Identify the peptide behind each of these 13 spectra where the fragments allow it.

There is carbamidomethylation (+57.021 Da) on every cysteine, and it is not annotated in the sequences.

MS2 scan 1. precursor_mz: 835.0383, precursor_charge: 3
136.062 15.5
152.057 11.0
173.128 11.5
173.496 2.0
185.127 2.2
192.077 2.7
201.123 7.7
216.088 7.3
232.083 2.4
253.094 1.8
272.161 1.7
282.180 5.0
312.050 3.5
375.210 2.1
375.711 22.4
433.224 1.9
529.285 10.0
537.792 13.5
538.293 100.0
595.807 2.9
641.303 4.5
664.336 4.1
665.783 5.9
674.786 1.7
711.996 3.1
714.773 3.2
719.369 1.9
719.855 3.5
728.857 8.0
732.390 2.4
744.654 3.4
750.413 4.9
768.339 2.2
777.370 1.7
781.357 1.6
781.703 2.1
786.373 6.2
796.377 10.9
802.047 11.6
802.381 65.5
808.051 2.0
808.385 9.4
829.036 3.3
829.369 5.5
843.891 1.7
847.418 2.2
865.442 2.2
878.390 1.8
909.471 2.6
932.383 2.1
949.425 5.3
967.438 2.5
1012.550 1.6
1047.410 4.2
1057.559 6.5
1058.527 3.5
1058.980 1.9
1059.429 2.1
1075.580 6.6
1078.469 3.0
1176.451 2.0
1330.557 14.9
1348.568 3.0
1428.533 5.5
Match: SLAPDR(+10.01)S(+79.97)DDEHDPLDNTSR(+10.01)PR(+10.01) 0.99
Formula: C78[13C]18H154N21[15N]12O42P
Calculated mass: 2502.0915 Da
Error: +0.6 ppm
From protein: Unconventional myosin-XVIIIa (MYO18A, Q92614)
Matched peaks: y1 at 185.127 | y2 at 282.180 | y6 at 750.413 | y6^2 at 375.711 | y7 at 865.442 | y7^2 at 433.224 | y9 at 1075.580 | y9^2 at 538.293 | y10^2 at 595.807 | y11^2 at 664.336 | y12^2 at 728.857 | y13^2 at 786.373 | y14^2 at 843.891 | y18^3 at 744.654 | y19^3 at 768.339 | b2 at 201.123 | b3 at 272.161 | b8 at 932.383 | b9 at 1047.410 | b10 at 1176.451 | b12 at 1428.533 | b12^2 at 714.773 | y9-H2O at 1057.559 | y9-H2O^2 at 529.285 | y12-H2O^2 at 719.855 | y13-H2O^2 at 777.370 | y15-H3PO4^2 at 878.390 | y17-NH3^2 at 1059.429 | b7-H3PO4 at 719.369 | b9-H3PO4 at 949.425 | b10-H3PO4 at 1078.469 | b12-H3PO4 at 1330.557 | b12-H3PO4^2 at 665.783 | a2 at 173.128 | prec-H3PO4^3 at 802.381 | prec-H2O^3 at 829.036 | prec-NH3^3 at 829.369 | internal HD at 253.094

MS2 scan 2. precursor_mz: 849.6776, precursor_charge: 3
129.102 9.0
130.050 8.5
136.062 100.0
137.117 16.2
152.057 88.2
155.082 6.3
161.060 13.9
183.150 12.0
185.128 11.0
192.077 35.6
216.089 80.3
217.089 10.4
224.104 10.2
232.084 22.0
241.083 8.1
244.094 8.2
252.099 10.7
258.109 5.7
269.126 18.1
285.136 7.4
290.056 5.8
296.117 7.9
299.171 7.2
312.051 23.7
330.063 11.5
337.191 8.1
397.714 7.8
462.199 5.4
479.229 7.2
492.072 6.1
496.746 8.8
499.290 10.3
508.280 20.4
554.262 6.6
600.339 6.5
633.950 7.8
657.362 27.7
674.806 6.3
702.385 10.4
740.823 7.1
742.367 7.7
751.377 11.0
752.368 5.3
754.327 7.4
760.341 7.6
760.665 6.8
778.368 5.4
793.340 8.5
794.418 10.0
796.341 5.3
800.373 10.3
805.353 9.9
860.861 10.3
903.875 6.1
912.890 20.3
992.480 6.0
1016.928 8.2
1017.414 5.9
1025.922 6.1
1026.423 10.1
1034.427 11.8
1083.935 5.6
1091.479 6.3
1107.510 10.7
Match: NGPLNESQEDEEDS(+79.97)EHGTSLNR(+10.01) 0.99
Formula: C90[13C]6H150N27[15N]4O48P
Calculated mass: 2546.0070 Da
Error: +1.6 ppm
From protein: Serine/threonine-protein kinase TAO3 (TAOK3, Q9H2K8)
Matched peaks: y1 at 185.128 | y2 at 299.171 | y4 at 499.290 | y5 at 600.339 | y6 at 657.362 | y7 at 794.418 | y7^2 at 397.714 | b3 at 269.126 | y9-H3PO4 at 992.480 | y9-H3PO4^2 at 496.746 | y10-H3PO4 at 1107.510 | y10-H3PO4^2 at 554.262 | y13-H3PO4^2 at 740.823 | y14-H3PO4^2 at 805.353 | y16-H3PO4^2 at 912.890 | y18-H3PO4^2 at 1034.427 | b3-NH3 at 252.099 | b5-NH3 at 479.229

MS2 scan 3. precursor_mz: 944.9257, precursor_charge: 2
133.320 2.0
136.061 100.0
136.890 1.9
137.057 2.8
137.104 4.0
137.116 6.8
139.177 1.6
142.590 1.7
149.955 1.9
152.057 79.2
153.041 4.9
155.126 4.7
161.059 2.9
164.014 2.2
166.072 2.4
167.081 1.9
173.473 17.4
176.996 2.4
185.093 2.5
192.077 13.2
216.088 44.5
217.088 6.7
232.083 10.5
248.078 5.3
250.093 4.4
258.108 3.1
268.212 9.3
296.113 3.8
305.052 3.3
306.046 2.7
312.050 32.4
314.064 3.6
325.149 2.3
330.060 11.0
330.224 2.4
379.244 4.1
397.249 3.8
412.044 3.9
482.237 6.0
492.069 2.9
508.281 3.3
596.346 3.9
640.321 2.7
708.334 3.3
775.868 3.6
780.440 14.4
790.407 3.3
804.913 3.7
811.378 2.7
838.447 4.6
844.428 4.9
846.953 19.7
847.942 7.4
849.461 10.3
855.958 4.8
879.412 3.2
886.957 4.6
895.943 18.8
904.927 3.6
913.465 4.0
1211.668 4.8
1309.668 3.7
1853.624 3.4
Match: unassigned

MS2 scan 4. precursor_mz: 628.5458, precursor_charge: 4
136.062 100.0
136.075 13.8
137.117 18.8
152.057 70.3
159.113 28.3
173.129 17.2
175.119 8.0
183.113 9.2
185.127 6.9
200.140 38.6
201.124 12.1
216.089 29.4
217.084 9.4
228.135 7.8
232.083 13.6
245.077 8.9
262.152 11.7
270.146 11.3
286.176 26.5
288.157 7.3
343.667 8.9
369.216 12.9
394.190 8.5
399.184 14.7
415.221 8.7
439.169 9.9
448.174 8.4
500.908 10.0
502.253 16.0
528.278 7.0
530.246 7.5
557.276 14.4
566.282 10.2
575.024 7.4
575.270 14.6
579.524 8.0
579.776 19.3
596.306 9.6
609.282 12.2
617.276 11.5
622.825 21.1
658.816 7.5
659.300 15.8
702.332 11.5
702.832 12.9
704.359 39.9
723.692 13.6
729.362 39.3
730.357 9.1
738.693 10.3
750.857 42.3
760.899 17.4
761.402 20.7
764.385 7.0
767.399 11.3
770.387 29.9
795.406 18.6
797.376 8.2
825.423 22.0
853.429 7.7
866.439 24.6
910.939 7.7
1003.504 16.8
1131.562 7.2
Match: NLS(+79.97)DSEK(+8.01)ELYIQHAK(+8.01)EDETR(+10.01) 0.50; or NLSDS(+79.97)EK(+8.01)ELYIQHAK(+8.01)EDETR(+10.01) 0.50
Same sequence; the site is what is uncertain.
From protein: Transcription factor A, mitochondrial (TFAM, Q00059)
Matched peaks (best match): y1 at 185.127 | y2 at 286.176 | y3 at 415.221 | y4 at 530.246 | y5 at 659.300 | y6 at 795.406 | y7 at 866.439 | y8 at 1003.504 | y8^2 at 502.253 | y9 at 1131.562 | y9^2 at 566.282 | y10^2 at 622.825 | y11^2 at 704.359 | y12^2 at 760.899 | y13^2 at 825.423 | b2 at 228.135 | y9-H2O^2 at 557.276 | b7-H3PO4 at 764.385 | a2 at 200.140 | Y immonium at 136.075 | y12^2 isotope at 761.402

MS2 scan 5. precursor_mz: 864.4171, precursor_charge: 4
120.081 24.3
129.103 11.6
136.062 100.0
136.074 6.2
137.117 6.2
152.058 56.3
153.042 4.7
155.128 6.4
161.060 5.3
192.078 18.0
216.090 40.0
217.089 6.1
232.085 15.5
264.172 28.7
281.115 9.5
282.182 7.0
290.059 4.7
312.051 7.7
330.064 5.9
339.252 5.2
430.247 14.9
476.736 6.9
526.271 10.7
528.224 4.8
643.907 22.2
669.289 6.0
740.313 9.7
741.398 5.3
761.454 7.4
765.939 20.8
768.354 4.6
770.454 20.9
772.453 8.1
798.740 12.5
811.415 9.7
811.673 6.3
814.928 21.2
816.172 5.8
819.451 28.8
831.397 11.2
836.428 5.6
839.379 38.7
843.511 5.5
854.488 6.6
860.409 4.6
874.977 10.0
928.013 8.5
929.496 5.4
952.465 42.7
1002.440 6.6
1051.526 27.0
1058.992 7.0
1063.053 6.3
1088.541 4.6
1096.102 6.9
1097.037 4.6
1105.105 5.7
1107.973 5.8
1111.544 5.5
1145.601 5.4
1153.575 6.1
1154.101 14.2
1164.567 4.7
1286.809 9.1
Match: no peptide assigned

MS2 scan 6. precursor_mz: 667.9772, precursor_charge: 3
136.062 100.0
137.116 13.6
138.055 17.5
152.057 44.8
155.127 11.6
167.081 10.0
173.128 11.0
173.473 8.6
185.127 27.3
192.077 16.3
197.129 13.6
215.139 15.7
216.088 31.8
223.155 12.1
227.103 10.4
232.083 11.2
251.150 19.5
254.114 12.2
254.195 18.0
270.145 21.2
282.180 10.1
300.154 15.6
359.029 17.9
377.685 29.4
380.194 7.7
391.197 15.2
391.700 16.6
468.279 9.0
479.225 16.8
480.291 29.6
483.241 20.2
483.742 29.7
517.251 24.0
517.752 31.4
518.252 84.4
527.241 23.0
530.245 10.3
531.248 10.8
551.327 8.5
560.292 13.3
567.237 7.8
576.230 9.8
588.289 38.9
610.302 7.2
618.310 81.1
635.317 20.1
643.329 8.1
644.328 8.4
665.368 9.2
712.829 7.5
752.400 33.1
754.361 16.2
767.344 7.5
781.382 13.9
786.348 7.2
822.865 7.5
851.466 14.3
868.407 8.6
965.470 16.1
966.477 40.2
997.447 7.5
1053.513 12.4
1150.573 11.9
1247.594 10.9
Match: HLEHAPS(+79.97)PSDVSNAPEVK(+8.01) 0.99
Formula: C76[13C]6H129N22[15N]2O32P
Calculated mass: 2000.9084 Da
Error: +0.7 ppm
From protein: Lysine-specific demethylase 3A (KDM3A, Q9Y4C1)
Matched peaks: y1 at 155.127 | y2 at 254.195 | y4 at 480.291 | y5 at 551.327 | y6 at 665.368 | y7 at 752.400 | y8 at 851.466 | y9^2 at 483.742 | y10 at 1053.513 | y11 at 1150.573 | b2 at 251.150 | b3 at 380.194 | b4 at 517.251 | b5 at 588.289 | b10^2 at 576.230 | y1-H2O at 137.116 | y12-H3PO4^2 at 610.302 | b7-H3PO4 at 754.361 | b7-H3PO4^2 at 377.685 | b10-H3PO4^2 at 527.241 | b14-H3PO4^2 at 712.829 | a2 at 223.155 | a5 at 560.292 | prec-H3PO4^3 at 635.317 | internal PE at 227.103

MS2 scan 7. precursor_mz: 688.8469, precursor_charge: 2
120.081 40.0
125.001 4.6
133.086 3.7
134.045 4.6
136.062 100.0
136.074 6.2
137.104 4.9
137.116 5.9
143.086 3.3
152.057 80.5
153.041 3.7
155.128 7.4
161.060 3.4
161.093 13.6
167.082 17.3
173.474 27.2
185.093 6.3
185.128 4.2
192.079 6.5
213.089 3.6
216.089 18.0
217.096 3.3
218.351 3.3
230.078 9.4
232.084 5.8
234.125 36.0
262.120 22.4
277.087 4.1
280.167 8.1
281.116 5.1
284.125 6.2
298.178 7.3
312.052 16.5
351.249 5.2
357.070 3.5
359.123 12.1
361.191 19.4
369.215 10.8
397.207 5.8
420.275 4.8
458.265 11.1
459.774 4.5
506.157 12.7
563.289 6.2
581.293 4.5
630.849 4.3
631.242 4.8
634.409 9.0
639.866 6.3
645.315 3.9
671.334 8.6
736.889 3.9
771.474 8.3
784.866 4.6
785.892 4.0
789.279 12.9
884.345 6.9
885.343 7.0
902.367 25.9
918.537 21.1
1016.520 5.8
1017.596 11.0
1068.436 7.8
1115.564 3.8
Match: NFVFHTLS(+79.97)PVK(+8.01) 0.85; or NFVFHT(+79.97)LSPVK(+8.01) 0.15
Same sequence; the site is what is uncertain.
Formula: C56[13C]6H94N13[15N]2O18P
Calculated mass: 1375.6781 Da
Error: +0.8 ppm
From protein: Claspin (CLSPN, Q9HAW4)
Matched peaks (best match): y1 at 155.128 | y3 at 351.249 | y8 at 1016.520 | y9 at 1115.564 | b2 at 262.120 | b3 at 361.191 | b5 at 645.315 | y1-H2O at 137.116 | y4-H3PO4 at 420.275 | y6-H3PO4 at 634.409 | y7-H3PO4 at 771.474 | y8-H3PO4 at 918.537 | y8-H3PO4^2 at 459.774 | y9-H3PO4 at 1017.596 | a2 at 234.125 | prec-H3PO4^2 at 639.866 | F immonium at 120.081

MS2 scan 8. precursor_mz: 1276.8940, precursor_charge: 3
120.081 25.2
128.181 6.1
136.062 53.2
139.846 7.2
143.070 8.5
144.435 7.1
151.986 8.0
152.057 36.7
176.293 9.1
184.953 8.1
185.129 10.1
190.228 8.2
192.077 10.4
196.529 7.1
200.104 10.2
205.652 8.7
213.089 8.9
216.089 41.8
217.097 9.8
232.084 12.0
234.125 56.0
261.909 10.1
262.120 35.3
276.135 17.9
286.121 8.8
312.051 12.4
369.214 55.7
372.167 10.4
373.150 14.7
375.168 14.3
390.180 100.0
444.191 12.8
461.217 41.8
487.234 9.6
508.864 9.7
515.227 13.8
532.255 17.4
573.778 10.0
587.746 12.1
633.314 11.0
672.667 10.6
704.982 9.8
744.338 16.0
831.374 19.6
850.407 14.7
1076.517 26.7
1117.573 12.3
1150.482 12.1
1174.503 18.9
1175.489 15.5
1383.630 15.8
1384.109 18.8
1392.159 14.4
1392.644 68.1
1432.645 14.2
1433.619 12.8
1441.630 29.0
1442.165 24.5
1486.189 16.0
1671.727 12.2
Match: no peptide assigned

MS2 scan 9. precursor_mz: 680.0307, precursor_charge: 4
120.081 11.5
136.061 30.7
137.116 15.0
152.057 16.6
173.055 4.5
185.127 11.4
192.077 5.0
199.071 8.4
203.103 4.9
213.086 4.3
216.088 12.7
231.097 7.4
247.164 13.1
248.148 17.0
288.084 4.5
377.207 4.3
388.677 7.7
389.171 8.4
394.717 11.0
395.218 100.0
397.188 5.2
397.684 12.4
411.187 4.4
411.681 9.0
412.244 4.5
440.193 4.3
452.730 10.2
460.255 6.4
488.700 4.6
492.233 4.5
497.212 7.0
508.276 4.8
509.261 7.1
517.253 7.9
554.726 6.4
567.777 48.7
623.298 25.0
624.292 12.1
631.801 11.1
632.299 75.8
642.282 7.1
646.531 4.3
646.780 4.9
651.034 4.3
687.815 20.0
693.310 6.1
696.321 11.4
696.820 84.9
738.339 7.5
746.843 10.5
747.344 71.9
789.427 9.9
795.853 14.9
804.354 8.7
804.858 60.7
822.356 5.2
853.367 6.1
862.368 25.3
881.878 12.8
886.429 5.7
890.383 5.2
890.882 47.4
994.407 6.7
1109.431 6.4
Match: QK(+8.01)FNDS(+79.97)EGDDTEETEDYR(+10.01)QFR(+10.01) 0.99
Formula: C90[13C]18H158N21[15N]10O48P
Calculated mass: 2716.0921 Da
Error: +0.6 ppm
From protein: Bcl-2-associated transcription factor 1 (BCLAF1, Q9NYF8)
Matched peaks: y1 at 185.127 | y3 at 460.255 | y5 at 789.427 | y5^2 at 395.218 | y6^2 at 452.730 | y7^2 at 517.253 | y8^2 at 567.777 | y9^2 at 632.299 | y10^2 at 696.820 | y11^2 at 747.344 | y12^2 at 804.858 | y13^2 at 862.368 | y14^2 at 890.882 | b3 at 412.244 | y10-H2O^2 at 687.815 | y11-H2O^2 at 738.339 | y12-H2O^2 at 795.853 | y13-H2O^2 at 853.367 | y14-H2O^2 at 881.878 | b2-H2O at 247.164 | b2-NH3 at 248.148 | b4-H2O at 508.276 | b4-NH3 at 509.261 | b5-H2O at 623.298 | b5-NH3 at 624.292 | internal GD at 173.055 | internal TE-CO at 203.103 | internal TE-H2O at 213.086 | internal TE at 231.097 | internal GDD at 288.084 | F immonium at 120.081

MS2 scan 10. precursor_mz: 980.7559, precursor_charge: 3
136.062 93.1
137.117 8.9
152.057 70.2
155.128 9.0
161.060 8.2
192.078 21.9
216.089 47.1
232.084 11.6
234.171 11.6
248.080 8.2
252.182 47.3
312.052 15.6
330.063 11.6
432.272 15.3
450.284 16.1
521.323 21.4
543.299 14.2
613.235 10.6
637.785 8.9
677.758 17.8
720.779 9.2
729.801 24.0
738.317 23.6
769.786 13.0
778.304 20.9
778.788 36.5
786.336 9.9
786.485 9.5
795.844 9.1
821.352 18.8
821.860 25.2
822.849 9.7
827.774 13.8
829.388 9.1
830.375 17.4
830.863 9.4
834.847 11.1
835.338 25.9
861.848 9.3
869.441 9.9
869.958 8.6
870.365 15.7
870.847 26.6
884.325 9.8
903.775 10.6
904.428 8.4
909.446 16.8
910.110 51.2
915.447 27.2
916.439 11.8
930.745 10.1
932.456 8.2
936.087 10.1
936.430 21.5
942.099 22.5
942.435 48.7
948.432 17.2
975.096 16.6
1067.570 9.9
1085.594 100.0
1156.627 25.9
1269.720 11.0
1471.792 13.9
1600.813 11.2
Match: unidentified

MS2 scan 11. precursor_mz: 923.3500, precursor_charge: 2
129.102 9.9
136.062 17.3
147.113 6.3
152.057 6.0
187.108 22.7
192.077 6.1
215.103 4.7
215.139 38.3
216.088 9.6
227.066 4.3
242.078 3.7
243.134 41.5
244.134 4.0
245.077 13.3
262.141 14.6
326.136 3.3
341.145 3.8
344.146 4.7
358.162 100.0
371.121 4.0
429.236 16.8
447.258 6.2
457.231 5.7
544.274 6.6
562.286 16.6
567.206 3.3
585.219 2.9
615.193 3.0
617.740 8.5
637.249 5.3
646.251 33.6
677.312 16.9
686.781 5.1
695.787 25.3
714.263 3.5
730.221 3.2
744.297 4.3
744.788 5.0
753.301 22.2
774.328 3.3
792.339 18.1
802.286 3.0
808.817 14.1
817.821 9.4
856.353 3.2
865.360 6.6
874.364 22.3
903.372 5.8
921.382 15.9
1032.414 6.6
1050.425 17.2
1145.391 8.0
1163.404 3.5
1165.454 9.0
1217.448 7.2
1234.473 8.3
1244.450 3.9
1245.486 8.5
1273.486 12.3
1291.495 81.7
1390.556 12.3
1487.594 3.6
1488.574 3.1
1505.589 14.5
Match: no reliable match

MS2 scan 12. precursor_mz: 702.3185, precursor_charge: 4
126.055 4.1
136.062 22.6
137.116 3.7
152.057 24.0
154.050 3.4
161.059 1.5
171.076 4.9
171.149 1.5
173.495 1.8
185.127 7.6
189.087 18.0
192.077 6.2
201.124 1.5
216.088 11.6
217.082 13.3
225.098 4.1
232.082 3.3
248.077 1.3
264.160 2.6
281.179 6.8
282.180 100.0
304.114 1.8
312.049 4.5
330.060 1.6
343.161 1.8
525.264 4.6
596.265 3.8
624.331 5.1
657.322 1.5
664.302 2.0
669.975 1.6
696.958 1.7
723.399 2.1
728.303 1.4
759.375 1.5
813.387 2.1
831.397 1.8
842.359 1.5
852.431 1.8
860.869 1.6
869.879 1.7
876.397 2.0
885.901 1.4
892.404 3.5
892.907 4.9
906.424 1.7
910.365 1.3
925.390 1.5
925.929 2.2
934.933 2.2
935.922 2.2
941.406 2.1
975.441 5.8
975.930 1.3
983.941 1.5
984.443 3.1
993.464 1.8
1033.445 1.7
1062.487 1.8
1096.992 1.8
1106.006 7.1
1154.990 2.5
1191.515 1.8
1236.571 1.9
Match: unidentified

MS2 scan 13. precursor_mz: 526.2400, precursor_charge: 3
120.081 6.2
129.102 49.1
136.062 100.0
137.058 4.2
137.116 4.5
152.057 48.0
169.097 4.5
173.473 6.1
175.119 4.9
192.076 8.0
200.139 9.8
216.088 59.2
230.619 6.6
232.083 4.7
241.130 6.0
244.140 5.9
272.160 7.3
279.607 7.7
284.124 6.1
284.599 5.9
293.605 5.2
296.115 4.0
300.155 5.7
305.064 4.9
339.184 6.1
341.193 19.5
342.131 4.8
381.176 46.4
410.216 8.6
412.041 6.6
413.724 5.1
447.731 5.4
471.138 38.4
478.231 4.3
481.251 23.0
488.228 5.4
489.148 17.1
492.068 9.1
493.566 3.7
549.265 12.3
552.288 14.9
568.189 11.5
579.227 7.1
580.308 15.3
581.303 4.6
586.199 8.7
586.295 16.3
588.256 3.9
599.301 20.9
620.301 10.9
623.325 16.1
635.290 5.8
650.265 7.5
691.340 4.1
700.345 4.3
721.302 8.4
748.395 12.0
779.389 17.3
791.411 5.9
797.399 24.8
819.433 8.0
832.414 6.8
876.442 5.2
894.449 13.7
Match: HS(+79.97)PSPPPPTPTESR(+10.01) 0.98
Formula: C58[13C]6H100N15[15N]4O25P
Calculated mass: 1575.6958 Da
Error: +1.5 ppm
From protein: SWI/SNF complex subunit SMARCC1 (SMARCC1, Q92922)
Matched peaks: y2 at 272.160 | y5 at 599.301 | y5^2 at 300.155 | y6 at 700.345 | y7 at 797.399 | y8 at 894.449 | y8^2 at 447.731 | b2 at 305.064 | b4 at 489.148 | b5 at 586.199 | b5^2 at 293.605 | b6^2 at 342.131 | y8-H2O at 876.442 | b4-H2O at 471.138 | b5-H3PO4 at 488.228 | b5-H2O at 568.189 | b5-H2O^2 at 284.599 | b8-H3PO4 at 779.389

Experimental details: Taxonomy: Homo sapiens. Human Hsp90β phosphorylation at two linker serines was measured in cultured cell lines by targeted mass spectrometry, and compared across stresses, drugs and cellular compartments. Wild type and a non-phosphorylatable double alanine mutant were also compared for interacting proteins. The spectra were recorded on Orbitrap Fusion.